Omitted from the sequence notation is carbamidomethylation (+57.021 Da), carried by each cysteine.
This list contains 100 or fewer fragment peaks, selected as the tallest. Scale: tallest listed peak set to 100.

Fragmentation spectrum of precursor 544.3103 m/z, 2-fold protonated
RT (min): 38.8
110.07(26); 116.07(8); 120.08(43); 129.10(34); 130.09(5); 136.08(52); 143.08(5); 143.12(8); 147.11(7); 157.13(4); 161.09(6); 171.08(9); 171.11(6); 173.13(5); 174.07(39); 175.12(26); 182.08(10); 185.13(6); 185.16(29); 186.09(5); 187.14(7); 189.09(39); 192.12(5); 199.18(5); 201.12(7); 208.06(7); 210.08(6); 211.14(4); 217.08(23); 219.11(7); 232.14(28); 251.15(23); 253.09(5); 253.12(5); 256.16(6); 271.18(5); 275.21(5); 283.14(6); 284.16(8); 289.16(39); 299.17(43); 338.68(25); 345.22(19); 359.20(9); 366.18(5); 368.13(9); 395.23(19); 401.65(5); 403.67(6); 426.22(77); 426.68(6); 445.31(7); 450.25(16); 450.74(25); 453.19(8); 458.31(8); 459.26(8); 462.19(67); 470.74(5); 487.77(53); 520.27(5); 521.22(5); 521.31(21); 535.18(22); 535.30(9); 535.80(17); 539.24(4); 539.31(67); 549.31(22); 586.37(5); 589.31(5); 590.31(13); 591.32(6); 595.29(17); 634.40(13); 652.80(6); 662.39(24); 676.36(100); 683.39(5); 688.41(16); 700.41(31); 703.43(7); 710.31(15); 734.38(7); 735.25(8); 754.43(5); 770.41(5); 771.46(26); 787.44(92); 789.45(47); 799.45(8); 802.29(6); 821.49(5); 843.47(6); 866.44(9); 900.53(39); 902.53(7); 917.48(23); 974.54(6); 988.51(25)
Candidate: LGQLHLHGGR [99%]
Modified residues: none | Monoisotopic mass: 1086.6047 Da | From protein: Protein sel-1 homolog 1 (SEL1L, Q9UBV2) | Organism: Homo sapiens | Precursor neutral mass: 1086.606 Da | Order not fixed by the main ion series: none
Assignments: {"676.36": "y6", "426.22": "y4", "539.31": "y5", "487.77": "y9++", "789.45": "y7", "299.17": "b3", "289.16": "y3", "232.14": "y2", "175.12": "y1", "110.07": "H immonium", "771.46": "a7", "338.68": "y6++", "450.74": "y8-NH3++", "662.39": "b6", "549.31": "b5", "521.31": "a5", "395.23": "y7++", "535.80": "p-NH3++", "634.40": "a6", "535.30": "p-H2O++", "799.45": "b7", "143.12": "a2", "459.26": "y8++", "171.11": "b2", "271.18": "a3"}

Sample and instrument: The origin of the sample is Homo sapiens. Fragmentation mode: HCD.